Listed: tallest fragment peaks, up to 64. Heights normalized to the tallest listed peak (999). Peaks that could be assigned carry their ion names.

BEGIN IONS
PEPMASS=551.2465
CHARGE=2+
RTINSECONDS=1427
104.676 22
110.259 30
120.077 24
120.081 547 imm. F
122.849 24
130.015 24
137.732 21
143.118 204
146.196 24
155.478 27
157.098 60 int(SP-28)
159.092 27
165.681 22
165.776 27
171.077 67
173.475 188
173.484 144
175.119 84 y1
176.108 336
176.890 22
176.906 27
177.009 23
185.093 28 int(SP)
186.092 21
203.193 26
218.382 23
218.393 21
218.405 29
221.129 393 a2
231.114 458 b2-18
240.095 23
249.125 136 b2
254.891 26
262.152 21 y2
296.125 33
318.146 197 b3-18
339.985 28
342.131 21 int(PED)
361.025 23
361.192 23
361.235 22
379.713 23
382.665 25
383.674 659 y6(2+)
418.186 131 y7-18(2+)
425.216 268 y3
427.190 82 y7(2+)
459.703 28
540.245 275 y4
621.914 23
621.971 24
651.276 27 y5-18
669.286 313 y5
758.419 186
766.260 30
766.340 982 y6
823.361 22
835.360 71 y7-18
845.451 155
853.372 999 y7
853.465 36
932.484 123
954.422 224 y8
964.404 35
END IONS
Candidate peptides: {"FTSPEDYSR": "99%"}
Calculated mass: 1100.4775 Da
Share of listed intensity explained: 72%
Bonds covered: 8 of 8
Residues whose order the peaks leave open: none

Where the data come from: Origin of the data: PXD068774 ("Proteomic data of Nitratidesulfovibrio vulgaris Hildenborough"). Species: Nitratidesulfovibrio vulgaris str. Hildenborough. Sample details: strain: Hildenborough DSM 644; material: whole cell pellet; treatment: no sulfamethoxazole; dose: 0 µM; medium: hydrogen, acetate, sulfate; time: day 31, late stationary phase; extract: tryptic digest of crude extract. Enzyme: trypsin. Fragmentation: HCD; instrument: Orbitrap Fusion.